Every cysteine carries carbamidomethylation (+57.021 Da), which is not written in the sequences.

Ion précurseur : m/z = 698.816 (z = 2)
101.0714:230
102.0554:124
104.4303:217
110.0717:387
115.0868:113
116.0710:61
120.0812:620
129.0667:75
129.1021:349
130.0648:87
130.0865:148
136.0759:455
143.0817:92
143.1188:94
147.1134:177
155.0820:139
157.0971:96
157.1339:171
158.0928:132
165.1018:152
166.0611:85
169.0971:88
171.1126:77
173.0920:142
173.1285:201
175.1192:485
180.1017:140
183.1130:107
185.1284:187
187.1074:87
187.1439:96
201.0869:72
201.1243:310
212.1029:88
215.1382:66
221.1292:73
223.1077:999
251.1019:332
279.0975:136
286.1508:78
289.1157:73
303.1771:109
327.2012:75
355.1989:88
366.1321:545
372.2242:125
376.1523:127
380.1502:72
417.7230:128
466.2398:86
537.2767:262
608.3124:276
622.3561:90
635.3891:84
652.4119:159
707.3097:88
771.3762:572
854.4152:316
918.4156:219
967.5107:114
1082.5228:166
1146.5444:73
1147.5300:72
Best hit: SYDIM[Oxidation]YAAYQR
Probability correct: 0.99
Modifications: oxidation on M5 | Chemical formula: C62H89N15O20S | Explained intensity: 46% | Bonds covered: 9 of 10 | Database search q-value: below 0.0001 | Protein's organism: Bordetella bronchiseptica | Measured neutral mass: 1395.617 Da | Order not fixed by the main ion series: S1-Y2
Fragment ions: 101.0714 [imm Q]; 136.0759 [imm Y]; 158.0928 [y1-NH3]; 175.1192 [y1]; 223.1077 [a2]; 251.1019 [b2]; 286.1508 [y2-NH3]; 303.1771 [y2]; 366.1321 [b3]; 376.1523 [internal-DIM[Oxidation]]; 466.2398 [y3]; 537.2767 [y4]; 608.3124 [y5]; 771.3762 [y6]; 854.4152 [y7-CH4SO]; 918.4156 [y7]; 1082.5228 [y9-CH4SO]

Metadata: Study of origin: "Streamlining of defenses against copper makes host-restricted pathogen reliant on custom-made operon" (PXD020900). The sample under study is from Bordetella bronchiseptica. Experimental condition: material: cells; medium: Stainer-Scholte medium. Protease: trypsin. The peptides were measured on Q Exactive.